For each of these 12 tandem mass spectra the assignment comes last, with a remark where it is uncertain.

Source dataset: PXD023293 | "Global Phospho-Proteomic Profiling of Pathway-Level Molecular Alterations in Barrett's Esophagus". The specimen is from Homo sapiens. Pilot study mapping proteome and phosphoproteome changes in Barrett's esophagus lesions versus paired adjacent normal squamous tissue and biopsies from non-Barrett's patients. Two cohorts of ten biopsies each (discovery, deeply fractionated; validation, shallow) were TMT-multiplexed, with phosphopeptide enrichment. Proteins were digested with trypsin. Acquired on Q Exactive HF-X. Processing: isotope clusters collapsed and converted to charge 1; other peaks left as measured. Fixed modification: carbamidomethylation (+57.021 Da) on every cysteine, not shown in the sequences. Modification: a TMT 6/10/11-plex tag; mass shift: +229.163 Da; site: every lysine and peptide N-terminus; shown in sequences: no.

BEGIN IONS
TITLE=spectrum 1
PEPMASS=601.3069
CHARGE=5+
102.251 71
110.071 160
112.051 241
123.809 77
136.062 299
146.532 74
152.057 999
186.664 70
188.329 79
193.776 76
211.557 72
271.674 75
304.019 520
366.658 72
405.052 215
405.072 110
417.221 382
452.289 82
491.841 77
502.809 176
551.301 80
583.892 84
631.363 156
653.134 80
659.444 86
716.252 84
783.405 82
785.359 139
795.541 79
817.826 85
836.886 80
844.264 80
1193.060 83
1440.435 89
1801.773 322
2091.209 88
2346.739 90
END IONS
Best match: TSKQTQEATNDQNRGTETHGQGR
Est. probability: 90%
Elemental formula: C114[13C]8H202N40[15N]2O46
Matched intensity: 21%
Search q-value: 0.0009
Protein: Cornulin (CRNN, Q9UBG3)
Stretches of unproven order: T1-Q4, Q6-E7, A8-T9, N10-E17, T18-H19, G20-R23
Peak assignments: y4 at 417.221, b5²⁺ at 502.809, imm H at 110.071, b7²⁺ at 631.363, y14²⁺ at 785.359, b17³⁺ at 783.405, b4²⁺ at 452.289

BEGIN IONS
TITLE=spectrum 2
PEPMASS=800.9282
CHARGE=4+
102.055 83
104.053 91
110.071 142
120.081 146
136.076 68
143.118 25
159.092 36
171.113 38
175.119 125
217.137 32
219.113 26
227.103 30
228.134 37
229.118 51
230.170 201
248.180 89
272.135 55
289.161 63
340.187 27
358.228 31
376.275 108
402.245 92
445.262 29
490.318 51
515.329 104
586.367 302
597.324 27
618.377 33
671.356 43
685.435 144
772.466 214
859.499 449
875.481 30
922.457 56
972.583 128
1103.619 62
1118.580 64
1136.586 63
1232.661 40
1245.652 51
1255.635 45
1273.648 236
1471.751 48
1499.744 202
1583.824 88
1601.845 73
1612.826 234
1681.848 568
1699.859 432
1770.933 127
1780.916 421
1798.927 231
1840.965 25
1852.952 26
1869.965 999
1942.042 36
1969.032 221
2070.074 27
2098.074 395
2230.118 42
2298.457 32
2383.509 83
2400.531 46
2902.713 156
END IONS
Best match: QSPEHNLTHPELSVAVEMLSSVALINR
Est. probability: 99%
Elemental formula: C136[13C]4H231N38[15N]O44S
Matched intensity: 86%
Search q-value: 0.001
Protein: Ras GTPase-activating-like protein IQGAP1 (IQGAP1, P46940)
Stretches of unproven order: P3-E4, H5-N6, L7-T8, P10-E11
Peak assignments: b15 at 1869.965, b13-H2O at 1681.848, y8 at 859.499, b13 at 1699.859, b14-H2O at 1780.916, b17 at 2098.074, y5 at 586.367, b9 at 1273.648, b12 at 1612.826, b14 at 1798.927, b16 at 1969.032, y7 at 772.466, b11 at 1499.744, tag ion at 230.170, y6 at 685.435, imm H at 110.071, y9 at 972.583, a14 at 1770.933, y1 at 175.119, y4 at 515.329, y3 at 402.245, imm M at 104.053, imm E at 102.055, b8-H2O at 1118.580, y2 at 289.161, b8 at 1136.586, y10 at 1103.619, b6 at 922.457, y2-NH3 at 272.135, internal VE at 229.118, a9 at 1245.652, a11 at 1471.751, b9-H2O at 1255.635, b4 at 671.356, y11 at 1232.661, internal VA at 171.113, internal NL at 228.134, b1 at 358.228, internal PE at 227.103, b2 at 445.262, internal PELSVA at 597.324, a17 at 2070.074, internal PEL at 340.187, b15-NH3 at 1852.952, internal VA-CO at 143.118

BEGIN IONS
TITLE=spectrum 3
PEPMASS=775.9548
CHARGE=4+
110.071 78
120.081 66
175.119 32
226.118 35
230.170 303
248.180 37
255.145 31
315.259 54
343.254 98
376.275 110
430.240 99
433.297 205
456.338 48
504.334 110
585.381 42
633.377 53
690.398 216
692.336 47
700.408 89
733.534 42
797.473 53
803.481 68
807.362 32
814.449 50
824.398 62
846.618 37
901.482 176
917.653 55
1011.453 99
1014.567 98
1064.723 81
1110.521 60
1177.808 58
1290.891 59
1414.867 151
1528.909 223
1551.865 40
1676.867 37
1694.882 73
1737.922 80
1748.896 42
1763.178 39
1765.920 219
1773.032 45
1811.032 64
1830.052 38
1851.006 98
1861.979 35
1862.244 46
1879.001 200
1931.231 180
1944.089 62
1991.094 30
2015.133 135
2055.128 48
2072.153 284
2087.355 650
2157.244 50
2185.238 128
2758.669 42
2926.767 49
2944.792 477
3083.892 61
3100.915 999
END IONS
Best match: ELSGLGSALKNPFGNAGLLLGEAGK
Est. probability: 98%
Elemental formula: C131[13C]12H237N32[15N]3O40
Matched intensity: 31%
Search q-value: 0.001
Protein: Very long-chain specific acyl-CoA dehydrogenase, mitochondrial (ACADVL, P49748)
Stretches of unproven order: E1-K10, P12-F13
Peak assignments: tag ion at 230.170, b17 at 2072.153, b11 at 1528.909, y5 at 690.398, y2 at 433.297, b10 at 1414.867, b16 at 2015.133, b18 at 2185.238, y1 at 376.275, y3 at 504.334, y6 at 803.481, imm F at 120.081, b15 at 1944.089, y4 at 633.377, a18 at 2157.244, b17-NH3 at 2055.128, b13 at 1773.032, b14 at 1830.052

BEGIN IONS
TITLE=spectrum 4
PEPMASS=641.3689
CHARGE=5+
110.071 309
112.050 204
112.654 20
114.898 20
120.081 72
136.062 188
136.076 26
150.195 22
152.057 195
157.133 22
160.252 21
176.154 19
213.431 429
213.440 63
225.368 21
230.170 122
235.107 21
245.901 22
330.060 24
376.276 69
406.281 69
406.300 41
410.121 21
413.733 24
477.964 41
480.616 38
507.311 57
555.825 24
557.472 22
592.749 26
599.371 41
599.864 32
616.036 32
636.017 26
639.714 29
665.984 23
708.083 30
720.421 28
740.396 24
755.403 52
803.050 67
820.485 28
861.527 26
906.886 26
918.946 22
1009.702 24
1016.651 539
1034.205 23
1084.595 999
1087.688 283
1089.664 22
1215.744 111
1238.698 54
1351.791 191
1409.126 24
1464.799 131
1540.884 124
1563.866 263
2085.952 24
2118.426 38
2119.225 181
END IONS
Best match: NILDRQDPPSVVVTSHQAPGEKK
Est. probability: 90%
Elemental formula: C132[13C]12H239N36[15N]3O42
Matched intensity: 57%
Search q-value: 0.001
Protein: Zinc-alpha-2-glycoprotein (AZGP1, P25311)
Stretches of unproven order: N1-D7, P8-V11, S15-H16, P19-K22
Peak assignments: b7 at 1084.595, y5 at 1016.651, imm H at 110.071, y6 at 1087.688, b12 at 1563.866, y16 at 2119.225, b11 at 1464.799, y10 at 1540.884, tag ion at 230.170, y7 at 1215.744, y1 at 376.276, y7-H2O²⁺ at 599.371, y9³⁺ at 480.616, y7-NH3²⁺ at 599.864, y9²⁺ at 720.421, y11²⁺ at 820.485

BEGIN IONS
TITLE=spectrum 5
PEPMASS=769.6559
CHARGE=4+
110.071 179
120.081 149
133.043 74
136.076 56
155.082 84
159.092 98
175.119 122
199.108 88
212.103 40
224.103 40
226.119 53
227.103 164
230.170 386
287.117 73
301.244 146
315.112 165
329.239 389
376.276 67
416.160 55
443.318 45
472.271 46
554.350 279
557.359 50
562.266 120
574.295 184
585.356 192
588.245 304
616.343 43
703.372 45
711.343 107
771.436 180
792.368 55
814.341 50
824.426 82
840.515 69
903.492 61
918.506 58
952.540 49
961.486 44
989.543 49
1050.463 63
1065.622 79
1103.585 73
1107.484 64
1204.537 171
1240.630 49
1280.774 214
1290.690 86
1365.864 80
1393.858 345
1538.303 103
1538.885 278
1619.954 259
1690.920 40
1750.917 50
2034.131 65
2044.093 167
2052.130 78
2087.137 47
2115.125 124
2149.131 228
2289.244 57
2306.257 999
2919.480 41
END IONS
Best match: NRPGSALEKEVESMGAHLNAYSTR
Est. probability: 60%
Alternatives: none of these (40%)
Peak assignments: tag ion at 230.170, imm H at 110.071, b15 at 2044.093, b16 at 2115.125, y1 at 175.119, y6 at 711.343, precursor²⁺ at 1538.303, y7 at 824.426, imm Y at 136.076, a16 at 2087.137, y8 at 961.486

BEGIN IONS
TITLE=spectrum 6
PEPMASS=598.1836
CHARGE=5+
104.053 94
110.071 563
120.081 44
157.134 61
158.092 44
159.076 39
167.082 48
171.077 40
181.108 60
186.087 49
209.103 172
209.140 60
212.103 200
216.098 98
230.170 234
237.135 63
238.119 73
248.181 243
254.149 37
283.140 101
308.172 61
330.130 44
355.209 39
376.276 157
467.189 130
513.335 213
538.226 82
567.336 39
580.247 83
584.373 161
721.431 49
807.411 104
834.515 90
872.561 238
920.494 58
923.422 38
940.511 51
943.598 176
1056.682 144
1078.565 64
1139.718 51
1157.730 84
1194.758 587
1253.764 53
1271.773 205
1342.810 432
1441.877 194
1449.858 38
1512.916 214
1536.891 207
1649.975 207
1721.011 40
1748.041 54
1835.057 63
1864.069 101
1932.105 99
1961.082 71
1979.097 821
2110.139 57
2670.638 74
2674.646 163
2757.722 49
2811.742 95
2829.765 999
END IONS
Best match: VKQELLEEVKKELQK
Est. probability: 60%
Alternatives: none of these (40%)
Peak assignments: tag ion at 230.170, b4 at 943.598, y1 at 376.276, b5 at 1056.682

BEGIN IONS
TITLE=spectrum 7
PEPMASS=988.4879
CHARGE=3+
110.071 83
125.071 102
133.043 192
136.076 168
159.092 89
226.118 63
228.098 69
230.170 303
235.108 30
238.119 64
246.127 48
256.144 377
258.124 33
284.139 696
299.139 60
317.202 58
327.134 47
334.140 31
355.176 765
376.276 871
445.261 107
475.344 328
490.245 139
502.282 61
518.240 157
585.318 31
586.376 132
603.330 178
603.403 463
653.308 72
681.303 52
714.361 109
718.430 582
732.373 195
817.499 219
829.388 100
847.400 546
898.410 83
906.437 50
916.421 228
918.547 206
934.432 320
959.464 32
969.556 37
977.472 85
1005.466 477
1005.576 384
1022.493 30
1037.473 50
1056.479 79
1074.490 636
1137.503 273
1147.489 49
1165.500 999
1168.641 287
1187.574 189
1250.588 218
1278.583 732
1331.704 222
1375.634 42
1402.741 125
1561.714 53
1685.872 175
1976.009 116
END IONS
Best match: SGAGTEDSACIPWAYYSTVDQVK
Est. probability: 99%
Elemental formula: C125[13C]8H201N29[15N]2O43S
Matched intensity: 86%
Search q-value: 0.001
Protein: Ceruloplasmin (CP, P00450)
Stretches of unproven order: G2-A3
Peak assignments: b10 at 1165.500, y1 at 376.276, internal PWA at 355.176, b11 at 1278.583, internal PW at 284.139, y4 at 718.430, b7 at 847.400, b9 at 1005.466, y3 at 603.403, y7 at 1005.576, internal PW-CO at 256.144, y2 at 475.344, b8 at 934.432, tag ion at 230.170, y8 at 1168.641, a10 at 1137.503, b8-H2O at 916.421, y9 at 1331.704, y5 at 817.499, a11 at 1250.588, y6 at 918.547, b6 at 732.373, imm C(cam) at 133.043, b5 at 603.330, y12 at 1685.872, imm Y at 136.076, internal PWAY at 518.240, y3-NH3 at 586.376, y10 at 1402.741, b6-H2O at 714.361, b3 at 445.261, b7-H2O at 829.388, imm W at 159.092, a9 at 977.472, b4 at 502.282, internal YY-CO at 299.139, b1 at 317.202, b13 at 1561.714, internal PWAYY at 681.303, a8 at 906.437, b10-H2O at 1147.489, internal YY at 327.134, b12 at 1375.634, internal WA at 258.124, b5-H2O at 585.318, internal AY at 235.108

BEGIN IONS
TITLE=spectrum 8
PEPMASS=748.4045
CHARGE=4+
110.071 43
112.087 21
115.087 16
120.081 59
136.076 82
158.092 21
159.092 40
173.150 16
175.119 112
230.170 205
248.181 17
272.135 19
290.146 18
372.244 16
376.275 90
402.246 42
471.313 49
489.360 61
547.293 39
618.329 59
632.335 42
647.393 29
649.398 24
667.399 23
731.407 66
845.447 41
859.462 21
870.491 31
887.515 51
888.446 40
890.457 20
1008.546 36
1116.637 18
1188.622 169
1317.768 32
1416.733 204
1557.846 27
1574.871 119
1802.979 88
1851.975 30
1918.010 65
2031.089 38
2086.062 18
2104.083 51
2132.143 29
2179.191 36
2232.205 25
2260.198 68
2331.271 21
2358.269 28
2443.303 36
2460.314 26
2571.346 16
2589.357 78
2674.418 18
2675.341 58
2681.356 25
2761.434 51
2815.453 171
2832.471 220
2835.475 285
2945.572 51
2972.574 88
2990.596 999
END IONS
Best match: STEALRWDLDQEKTQVTELNR
Est. probability: 99%
Elemental formula: C123[13C]8H214N34[15N]2O43
Matched intensity: 63%
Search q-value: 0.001
Protein: Envoplakin (EVPL, Q92817)
Stretches of unproven order: T2-E3, Q11-E12, L19-N20
Peak assignments: precursor at 2990.596, tag ion at 230.170, b10 at 1416.733, b8 at 1188.622, y11 at 1574.871, y1 at 175.119, y13 at 1802.979, b18 at 2589.357, b15 at 2260.198, b5 at 731.407, y14 at 1918.010, b4 at 618.329, y15 at 2104.083, b6 at 887.515, y5 at 632.335, y3 at 402.246, y12²⁺ at 845.447, imm W at 159.092, b3 at 547.293, b13 at 2031.089, b17-NH3 at 2443.303, y9 at 1317.768, b6-NH3 at 870.491, b14 at 2132.143, y11-NH3 at 1557.846, b17 at 2460.314, a15 at 2232.205, imm R-NH3 at 112.087, y7 at 859.462, y1-NH3 at 158.092, y2-NH3 at 272.135, y15-H2O at 2086.062, y20 at 2674.418, b18-H2O at 2571.346

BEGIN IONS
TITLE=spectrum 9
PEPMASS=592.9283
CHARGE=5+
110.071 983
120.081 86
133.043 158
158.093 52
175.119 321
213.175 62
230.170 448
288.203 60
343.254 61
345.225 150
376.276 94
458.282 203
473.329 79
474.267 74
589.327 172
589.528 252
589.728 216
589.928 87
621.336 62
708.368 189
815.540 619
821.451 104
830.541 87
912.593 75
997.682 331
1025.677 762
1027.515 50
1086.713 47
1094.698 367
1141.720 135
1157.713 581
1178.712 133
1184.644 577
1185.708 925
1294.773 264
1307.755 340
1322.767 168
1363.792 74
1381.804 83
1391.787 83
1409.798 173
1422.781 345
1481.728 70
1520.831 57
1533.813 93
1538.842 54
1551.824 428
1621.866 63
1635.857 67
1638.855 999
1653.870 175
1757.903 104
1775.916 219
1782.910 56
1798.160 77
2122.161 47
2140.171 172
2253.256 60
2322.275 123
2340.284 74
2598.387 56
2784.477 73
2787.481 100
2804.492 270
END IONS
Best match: IDKPLCHSEDEKLSFEAVR
Est. probability: 99%
Elemental formula: C122[13C]12H217N30[15N]3O39S
Matched intensity: 83%
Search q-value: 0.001
Protein: Stromal interaction molecule 1 (STIM1, Q13586)
Stretches of unproven order: A17-V18
Peak assignments: y12 at 1638.855, imm H at 110.071, b6 at 1185.708, b5 at 1025.677, b3 at 815.540, a6 at 1157.713, tag ion at 230.170, y11 at 1551.824, y10 at 1422.781, y9 at 1307.755, a5 at 997.682, y1 at 175.119, a7 at 1294.773, precursor-NH3⁵⁺ at 589.528, y13 at 1775.916, precursor-NH3⁵⁺ isotope at 589.728, b2 at 458.282, y6 at 708.368, b10 at 1653.870, b8 at 1409.798, b12 at 2140.171, precursor-H2O⁵⁺ at 589.327, b7 at 1322.767, imm C(cam) at 133.043, y3 at 345.225, y8 at 1178.712, b14-H2O at 2322.275, y7 at 821.451, y13-H2O at 1757.903, y11-H2O at 1533.813, precursor-NH3⁵⁺ 2nd isotope at 589.928, imm F at 120.081, b8-H2O at 1391.787, a8 at 1381.804, b4 at 912.593, y4 at 474.267, b14 at 2340.284, b10-H2O at 1635.857, y5 at 621.336, b1 at 343.254, b13 at 2253.256, b9-H2O at 1520.831, b11 at 1782.910, b16-H2O at 2598.387, b9 at 1538.842, y1-NH3 at 158.093, b12-H2O at 2122.161

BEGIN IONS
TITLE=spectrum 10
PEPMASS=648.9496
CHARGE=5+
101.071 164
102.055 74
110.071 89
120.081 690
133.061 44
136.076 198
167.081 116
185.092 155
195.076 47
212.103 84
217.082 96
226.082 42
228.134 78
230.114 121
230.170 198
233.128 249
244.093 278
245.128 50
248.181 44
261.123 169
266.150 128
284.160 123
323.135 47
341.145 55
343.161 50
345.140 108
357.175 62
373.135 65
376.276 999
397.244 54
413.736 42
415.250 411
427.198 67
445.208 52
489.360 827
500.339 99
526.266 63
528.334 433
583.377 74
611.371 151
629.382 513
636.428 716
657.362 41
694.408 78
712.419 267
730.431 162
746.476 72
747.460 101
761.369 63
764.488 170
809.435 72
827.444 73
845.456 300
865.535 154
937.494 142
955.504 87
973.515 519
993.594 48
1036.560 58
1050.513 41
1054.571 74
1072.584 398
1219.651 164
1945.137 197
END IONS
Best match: GQLTTDQVFPYPSVLNEEQTQFLK
Est. probability: 99%
Elemental formula: C142[13C]8H232N32[15N]2O45
Matched intensity: 89%
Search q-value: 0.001
Protein: Very long-chain specific acyl-CoA dehydrogenase, mitochondrial (ACADVL, P49748)
Stretches of unproven order: G1-Q2, P10-E18
Peak assignments: y1 at 376.276, y2 at 489.360, y3 at 636.428, imm F at 120.081, b7 at 973.515, b4 at 629.382, b3 at 528.334, b2 at 415.250, b8 at 1072.584, b6 at 845.456, internal DQ at 244.093, b5-H2O at 712.419, internal PY-CO at 233.128, imm Y at 136.076, tag ion at 230.170, y4 at 764.488, internal PY at 261.123, imm Q at 101.071, b9 at 1219.651, b5 at 730.431, internal PS at 185.092, y5 at 865.535, b4-H2O at 611.371, internal PSV-H2O at 266.150, internal PSV at 284.160, internal QT at 230.114, internal PS-H2O at 167.081, internal TDQ at 345.140, y4-NH3 at 747.460, a3 at 500.339, internal TD at 217.082, b7-H2O at 955.504, internal QT-H2O at 212.103, internal QV at 228.134, b8-H2O at 1054.571, imm E at 102.055, b6-H2O at 827.444, y4-H2O at 746.476, internal NEE at 373.135, internal LNE at 357.175, b2-H2O at 397.244, internal PYPS at 445.208, internal FP at 245.128, internal DQV at 343.161, y6 at 993.594, internal PYPSVL at 657.362

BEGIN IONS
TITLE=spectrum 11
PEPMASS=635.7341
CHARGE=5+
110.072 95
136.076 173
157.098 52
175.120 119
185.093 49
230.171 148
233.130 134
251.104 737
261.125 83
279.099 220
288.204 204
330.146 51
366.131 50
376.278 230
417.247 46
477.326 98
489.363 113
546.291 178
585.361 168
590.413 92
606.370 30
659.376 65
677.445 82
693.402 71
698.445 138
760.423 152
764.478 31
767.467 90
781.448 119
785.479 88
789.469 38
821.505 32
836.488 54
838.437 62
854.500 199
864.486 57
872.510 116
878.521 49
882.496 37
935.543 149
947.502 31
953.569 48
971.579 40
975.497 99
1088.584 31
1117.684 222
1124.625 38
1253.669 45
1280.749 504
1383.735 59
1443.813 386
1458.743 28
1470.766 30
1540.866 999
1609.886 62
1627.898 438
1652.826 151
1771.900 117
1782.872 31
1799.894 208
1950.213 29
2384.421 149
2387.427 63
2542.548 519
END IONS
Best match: SYLMNHLAGQNHGFPLGSTVQSETK
Est. probability: 90%
Elemental formula: C134[13C]8H222N36[15N]2O42S
Matched intensity: 20%
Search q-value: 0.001
Protein: Guanylate-binding protein 6 (GBP6, Q6ZN66)
Stretches of unproven order: S1-N5, A8-N11, H12-G13, P15-Q21
Peak assignments: y1 at 376.278, b14 at 1799.894, y8-NH3²⁺ at 546.291, imm Y at 136.076, b13 at 1652.826, tag ion at 230.171, a14 at 1771.900, b6 at 975.497, y2 at 477.326, imm H at 110.072, y4 at 693.402, b5 at 838.437, b7 at 1088.584, b14-NH3 at 1782.872, a6 at 947.502, y3 at 606.370, b11 at 1458.743

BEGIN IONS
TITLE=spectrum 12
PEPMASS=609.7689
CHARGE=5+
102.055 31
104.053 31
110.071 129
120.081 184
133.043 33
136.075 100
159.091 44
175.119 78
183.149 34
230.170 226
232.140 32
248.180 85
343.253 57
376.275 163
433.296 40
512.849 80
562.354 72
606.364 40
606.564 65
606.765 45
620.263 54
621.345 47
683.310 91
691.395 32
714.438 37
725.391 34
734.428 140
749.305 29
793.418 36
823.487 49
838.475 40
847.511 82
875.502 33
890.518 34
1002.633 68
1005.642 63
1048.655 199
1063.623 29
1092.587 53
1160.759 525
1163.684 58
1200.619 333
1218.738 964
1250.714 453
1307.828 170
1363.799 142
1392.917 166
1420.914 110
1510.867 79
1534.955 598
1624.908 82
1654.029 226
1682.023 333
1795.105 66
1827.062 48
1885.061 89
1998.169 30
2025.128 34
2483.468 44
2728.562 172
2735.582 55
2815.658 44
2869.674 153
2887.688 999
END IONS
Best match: TKKDFINFISDKEWK
Est. probability: 99%
Elemental formula: C129[13C]20H235N26[15N]5O35
Matched intensity: 49%
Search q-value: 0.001
Protein: Thioredoxin-related transmembrane protein 1 (TMX1, Q9H3N1)
Stretches of unproven order: T1-D4
Peak assignments: b7 at 1534.955, b4 at 1160.759, y6 at 1250.714, b8 at 1682.023, tag ion at 230.170, a8 at 1654.029, y4 at 1048.655, imm F at 120.081, b5 at 1307.828, a6 at 1392.917, y1 at 376.275, y7 at 1363.799, b6 at 1420.914, y11 at 1885.061, y9 at 1624.908, y8 at 1510.867, y2 at 562.354, b9 at 1795.105, precursor-NH3⁵⁺ isotope at 606.564, y5 at 1163.684, precursor-NH3⁵⁺ 2nd isotope at 606.765, imm W at 159.091, b13 at 2483.468, precursor-NH3⁵⁺ at 606.364, b14³⁺ at 890.518, y3 at 691.395, imm E at 102.055